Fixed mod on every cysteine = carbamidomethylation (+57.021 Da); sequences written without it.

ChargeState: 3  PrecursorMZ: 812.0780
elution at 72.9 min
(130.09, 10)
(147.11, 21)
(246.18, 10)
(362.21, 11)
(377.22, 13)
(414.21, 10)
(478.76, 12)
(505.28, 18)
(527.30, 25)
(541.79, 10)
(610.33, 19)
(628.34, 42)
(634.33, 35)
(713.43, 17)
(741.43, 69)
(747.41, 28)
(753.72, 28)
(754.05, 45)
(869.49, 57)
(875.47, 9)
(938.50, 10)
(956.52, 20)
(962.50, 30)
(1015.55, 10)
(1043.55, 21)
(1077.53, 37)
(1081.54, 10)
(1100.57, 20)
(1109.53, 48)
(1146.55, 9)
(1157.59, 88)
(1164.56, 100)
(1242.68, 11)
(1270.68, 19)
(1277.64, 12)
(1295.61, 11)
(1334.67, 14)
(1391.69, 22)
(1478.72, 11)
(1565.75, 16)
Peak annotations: y1-NH3 = 130.09 | y1 = 147.11 | y2 = 246.18 | b6-H2O++ = 362.21 | y3 = 377.22 | b3 = 414.21 | b8++ = 478.76 | y4 = 505.28 | b4 = 527.30 | b10-H2O++ = 541.79 | b5-H2O = 610.33 | b5 = 628.34 | y5 = 634.33 | a6 = 713.43 | b6 = 741.43 | y6 = 747.41 | b7 = 869.49 | y7 = 875.47 | b8-H2O = 938.50 | b8 = 956.52 | y8 = 962.50 | b9 = 1043.55 | y9 = 1077.53 | b10 = 1100.57 | y10-H2O = 1146.55 | b11 = 1157.59 | y10 = 1164.56 | a12 = 1242.68 | b12 = 1270.68 | y11 = 1277.64 | y12 = 1334.67 | y13 = 1391.69 | y14 = 1478.72 | y15 = 1565.75
Possible sequences:
1) RQEITIQSSGGLSDSQIEQMVK [0.99]
Molecular formula: C100H172N30O38S
Monoisotopic mass: 2433.2170 Da
Precursor error: -2.0 ppm
Matched intensity: 85%
Backbone bonds with an ion: 19 of 21
Protein match: Heat shock protein (TGME49_251780, A0A125YYP6)
Position in protein: 596-617
Organism: Toxoplasma gondii
Residues whose order the peaks leave open: R1-E3

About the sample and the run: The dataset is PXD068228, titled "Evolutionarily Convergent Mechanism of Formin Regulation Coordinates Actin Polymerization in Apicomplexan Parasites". The sample is from Toxoplasma gondii ME49. Sample conditions: strain: ME49; extract: in-gel tryptic digest. The peptides result from digestion with trypsin. Instrument of acquisition: Orbitrap Eclipse.